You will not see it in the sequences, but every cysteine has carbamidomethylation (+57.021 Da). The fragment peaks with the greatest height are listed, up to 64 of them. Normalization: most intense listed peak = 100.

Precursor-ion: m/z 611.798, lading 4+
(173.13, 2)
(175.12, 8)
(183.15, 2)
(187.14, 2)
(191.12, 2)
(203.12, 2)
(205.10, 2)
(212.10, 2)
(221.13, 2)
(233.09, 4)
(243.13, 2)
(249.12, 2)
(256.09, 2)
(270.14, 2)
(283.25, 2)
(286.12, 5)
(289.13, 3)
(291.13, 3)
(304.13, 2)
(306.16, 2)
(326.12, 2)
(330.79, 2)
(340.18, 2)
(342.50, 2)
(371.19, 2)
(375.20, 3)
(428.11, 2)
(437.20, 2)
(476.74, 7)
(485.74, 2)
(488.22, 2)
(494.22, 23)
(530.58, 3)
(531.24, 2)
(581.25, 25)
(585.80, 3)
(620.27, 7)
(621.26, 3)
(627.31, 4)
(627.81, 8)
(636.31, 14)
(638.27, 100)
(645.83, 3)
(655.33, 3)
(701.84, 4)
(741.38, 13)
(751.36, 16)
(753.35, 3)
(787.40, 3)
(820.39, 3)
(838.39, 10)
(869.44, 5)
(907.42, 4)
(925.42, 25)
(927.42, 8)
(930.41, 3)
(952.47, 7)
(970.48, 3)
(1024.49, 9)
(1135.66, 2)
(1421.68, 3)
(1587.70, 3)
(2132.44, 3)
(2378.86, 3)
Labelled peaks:
638.27	y6
925.42	y9
581.25	y5
494.22	y4
751.36	y7
636.31	b12-H2O++
741.38	b7
838.39	y8
1024.49	y10
175.12	y1
476.74	b9-H2O++
952.47	b9-H2O
620.27	y6-H2O
286.12	int ATM-H2O
869.44	b8
233.09	int TM
701.84	b13-H2O++
907.42	y9-H2O
585.80	b11-H2O++
970.48	b9
621.26	y6-NH3
820.39	y8-H2O
289.13	y2-NH3
291.13	y5++
249.12	int TF
437.20	y3
256.09	b3-H2O
221.13	int TF-CO
485.74	b9++
371.19	b7++
306.16	y2
243.13	int LE
205.10	int TM-CO
304.13	int ATM
Leading candidate: GSEKPLEQTFATMVSSLGSGMMR - near certain, 99%
Calculated mass: 2443.1546 Da; Explained intensity: 79%; Cleavages seen: 13 of 22; Protein: Phosphatidylinositol-3-phosphatase SAC1 (SACM1L, Q9NTJ5); Position in protein: 312-334

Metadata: In terms of species, the sample is from Homo sapiens. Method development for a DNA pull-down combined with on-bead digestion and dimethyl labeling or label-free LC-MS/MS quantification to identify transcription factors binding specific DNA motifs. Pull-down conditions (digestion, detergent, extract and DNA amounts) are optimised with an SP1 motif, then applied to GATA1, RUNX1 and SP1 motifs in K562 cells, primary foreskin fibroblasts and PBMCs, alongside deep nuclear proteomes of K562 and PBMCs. Experimental condition: material: peripheral blood mononuclear cell nuclear extract; treatment: none (nuclear proteome); extract: nuclear extract, FASP digest; method: label-free, SAX fractionation; fraction: SAX pH 4. Peptides were generated by digestion with trypsin. The method of fragmentation was HCD.